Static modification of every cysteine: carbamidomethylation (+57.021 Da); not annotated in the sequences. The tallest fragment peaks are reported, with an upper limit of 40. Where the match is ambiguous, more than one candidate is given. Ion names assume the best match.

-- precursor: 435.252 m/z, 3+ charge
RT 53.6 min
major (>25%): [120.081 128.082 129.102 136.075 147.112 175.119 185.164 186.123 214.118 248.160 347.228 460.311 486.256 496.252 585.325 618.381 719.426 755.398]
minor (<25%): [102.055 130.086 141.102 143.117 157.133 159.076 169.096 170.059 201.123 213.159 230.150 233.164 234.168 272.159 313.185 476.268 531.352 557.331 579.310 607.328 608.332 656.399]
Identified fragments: y1 +K at 147.112; y2 +T at 248.160; y3 +V at 347.228; y4 +L at 460.311; y5 +A at 531.352; y6 +S at 618.381; y7 +T at 719.426; b4 at 486.256; b5 +V at 585.325; y1-H2O at 129.102; y1-NH3 at 130.086; y2-H2O at 230.150; b7-H2O at 755.398; a5 at 557.331; SAL internal at 272.159; Imm-E at 102.055
Likeliest peptide: KLDEVTSALVTK (confidence 0.99)
PTMs: none; Bonds covered: 8 of 11; Order not shown by the fragments: K1-E4

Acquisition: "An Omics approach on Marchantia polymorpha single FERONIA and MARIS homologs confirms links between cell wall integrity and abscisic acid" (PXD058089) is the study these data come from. Derived from Marchantia polymorpha. Sample conditions: run type: fraction series; material: thallus with rhizoids; pooled conditions: Tak-1, Tak-2, Mpfer-1, Mpmri-1; extract: strong cation exchange fractionation; fraction: SCX fraction 7. The protease used was trypsin. Instrument: Q Exactive Plus (fragmentation by HCD).